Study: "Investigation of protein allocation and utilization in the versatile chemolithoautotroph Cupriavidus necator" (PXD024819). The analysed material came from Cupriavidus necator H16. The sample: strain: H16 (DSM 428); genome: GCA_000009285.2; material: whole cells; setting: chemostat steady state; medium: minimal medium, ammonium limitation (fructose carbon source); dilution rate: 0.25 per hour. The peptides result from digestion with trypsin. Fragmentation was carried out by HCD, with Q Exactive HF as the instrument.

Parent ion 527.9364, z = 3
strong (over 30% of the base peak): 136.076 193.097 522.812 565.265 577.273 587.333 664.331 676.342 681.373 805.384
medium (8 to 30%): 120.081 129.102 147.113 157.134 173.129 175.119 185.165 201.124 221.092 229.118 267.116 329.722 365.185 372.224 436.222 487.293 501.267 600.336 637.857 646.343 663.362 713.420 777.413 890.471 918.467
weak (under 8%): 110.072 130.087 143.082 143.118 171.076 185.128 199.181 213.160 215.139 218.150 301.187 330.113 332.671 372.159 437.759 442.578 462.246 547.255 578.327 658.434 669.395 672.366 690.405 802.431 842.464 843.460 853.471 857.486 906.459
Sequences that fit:
1. RTGFDVELVEAM(+15.99)AK: very high
PTMs: oxidation on M12
Chemical formula: C68H112N18O23S
Monoisotopic mass: 1580.7868 Da
Matched intensity: 47%
Bond coverage: 10 of 13
From protein: ABC-type transporter, periplasmic component: PAAT family (hisJ, Q0KFM2)
Residues: 51-64
Organism: Cupriavidus necator
Observed mass: 1580.787 Da
Order not shown by the fragments: R1-F4
Ions assigned:
120.081	Imm-F
129.102	y1-H2O
130.087	y1-NH3
147.113	y1
201.124	y2-NH3
218.150	y2
301.187	y3-CH4SO
332.671	y6++
365.185	y3
372.224	y4-CH4SO
436.222	y4
462.246	b4
501.267	y5-CH4SO
547.255	y5-H2O
565.265	y5
577.273	b5
600.336	y6-CH4SO
664.331	y6
676.342	b6
713.420	y7-CH4SO
777.413	y7
805.384	b7
842.464	y8-CH4SO
890.471	a8
906.459	y8
918.467	b8